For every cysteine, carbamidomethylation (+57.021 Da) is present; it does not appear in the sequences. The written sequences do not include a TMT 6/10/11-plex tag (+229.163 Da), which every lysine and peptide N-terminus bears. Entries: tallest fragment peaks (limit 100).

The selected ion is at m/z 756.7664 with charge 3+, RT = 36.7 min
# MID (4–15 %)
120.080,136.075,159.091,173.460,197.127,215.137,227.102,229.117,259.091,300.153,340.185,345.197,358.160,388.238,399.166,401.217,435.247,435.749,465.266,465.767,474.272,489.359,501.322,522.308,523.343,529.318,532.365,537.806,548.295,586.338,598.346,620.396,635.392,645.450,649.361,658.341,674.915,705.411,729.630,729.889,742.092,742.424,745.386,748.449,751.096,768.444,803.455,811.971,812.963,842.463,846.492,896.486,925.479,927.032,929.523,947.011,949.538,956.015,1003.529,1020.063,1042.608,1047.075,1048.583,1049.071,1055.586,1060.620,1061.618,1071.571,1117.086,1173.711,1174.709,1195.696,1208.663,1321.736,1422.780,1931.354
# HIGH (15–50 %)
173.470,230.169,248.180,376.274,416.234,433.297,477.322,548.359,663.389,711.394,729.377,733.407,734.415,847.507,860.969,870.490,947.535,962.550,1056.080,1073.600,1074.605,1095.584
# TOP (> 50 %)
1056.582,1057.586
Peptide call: DAIGFITLLPEIADATK plus a sodium ion in place of a proton (+21.982 Da), site not determined
Chance of being right: 0.90
Precursor neutral mass: 2267.277 Da
Matched peaks:
376.27 y1
477.32 y2
548.36 y3
663.39 y4
847.51 y6
1095.58 y8
548.30 y8 2+
1208.66 y9
768.44 y12 2+
870.49 y14 2+
927.03 y15 2+
962.55 y16 2+
345.20 b1
416.23 b2
529.32 b3
586.34 b4
733.41 b5
846.49 b6
947.54 b7
1060.62 b8
1173.71 b9
929.52 b7-H2O
1042.61 b8-H2O
388.24 a2
501.32 a3
705.41 a5
751.10 p-NH3 3+
300.15 int. IAD
120.08 imm. F
230.17 intact tag
1174.71 b9 isotope

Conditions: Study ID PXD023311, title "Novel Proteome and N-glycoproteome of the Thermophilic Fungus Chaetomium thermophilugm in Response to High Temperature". The analysed material came from Thermochaetoides thermophila. Recorded for this sample: strain: CGMCC 3.17990; material: mycelium; medium: CCM medium; time: 3 days growth; temperature: 30, 50 and 55 °C mixed in one TMT set; fraction: 10. Proteins were proteolysed with trypsin. Instrument: Q Exactive Plus; fragmentation: HCD.